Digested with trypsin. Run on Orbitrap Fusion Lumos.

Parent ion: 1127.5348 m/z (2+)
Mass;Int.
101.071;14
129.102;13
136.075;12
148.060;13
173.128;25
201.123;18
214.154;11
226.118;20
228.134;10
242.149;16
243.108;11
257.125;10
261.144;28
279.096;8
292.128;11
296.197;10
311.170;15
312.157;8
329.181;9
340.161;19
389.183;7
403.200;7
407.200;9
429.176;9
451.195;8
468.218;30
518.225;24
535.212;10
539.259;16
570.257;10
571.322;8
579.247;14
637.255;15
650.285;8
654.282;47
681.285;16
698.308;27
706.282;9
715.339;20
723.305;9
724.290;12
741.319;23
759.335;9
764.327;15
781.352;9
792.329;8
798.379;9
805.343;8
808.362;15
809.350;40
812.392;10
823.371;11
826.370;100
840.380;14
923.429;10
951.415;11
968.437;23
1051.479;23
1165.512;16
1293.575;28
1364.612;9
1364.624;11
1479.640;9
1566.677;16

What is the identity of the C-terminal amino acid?
Glutamate, i.e. E.

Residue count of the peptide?
It contains 19 residues.

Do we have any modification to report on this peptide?
No, none to report.

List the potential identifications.
1) KYDYQQPQNQADSVQLSLE (99%)

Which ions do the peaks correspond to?
101.071 -> immonium Q | 136.075 -> immonium Y | 148.060 -> y(1)+ | 261.144 -> y(2)+ | 311.170 -> internal QLS-H2O | 329.181 -> internal QLS | 340.161 -> internal PQN | 389.183 -> b(3)-H2O+ | 407.200 -> b(3)+ | 468.218 -> internal QPQN | 535.212 -> internal DYQQ | 539.259 -> internal PQNQA | 570.257 -> b(4)+ | 654.282 -> internal PQNQAD | 681.285 -> b(5)-NH3+ | 698.308 -> b(5)+ | 798.379 -> a(6)+ | 808.362 -> b(6)-H2O+ | 809.350 -> b(6)-NH3+ | 826.370 -> b(6)+ | 923.429 -> b(7)+ | 1051.479 -> b(8)+ | 1165.512 -> b(9)+ | 1293.575 -> b(10)+ | 1364.624 -> b(11)+ | 1479.640 -> b(12)+ | 1566.677 -> b(13)+